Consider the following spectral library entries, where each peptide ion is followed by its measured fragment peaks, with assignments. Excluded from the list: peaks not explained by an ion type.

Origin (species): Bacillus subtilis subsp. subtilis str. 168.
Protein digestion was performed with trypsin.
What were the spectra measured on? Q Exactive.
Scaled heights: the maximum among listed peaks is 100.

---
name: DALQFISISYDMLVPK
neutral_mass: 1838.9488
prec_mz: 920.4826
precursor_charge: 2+
Mz: [101.071, 120.081, 129.102, 136.076, 147.113, 187.072, 201.124, 213.160, 226.154, 242.151, 244.166, 300.156, 343.232, 428.216, 575.282, 952.471, 1152.593]
i: [14, 27, 30, 26, 21, 28, 18, 8, 14, 36, 100, 46, 13, 17, 20, 21, 18]
label: ["Imm-Q", "Imm-F", "y1-H2O", "Imm-Y", "y1", "b2", "internal IS", "internal LV", "y2-H2O", "internal LQ", "y2", "b3", "y3", "b4", "b5", "y8", "y10"]
ID confidence: 99%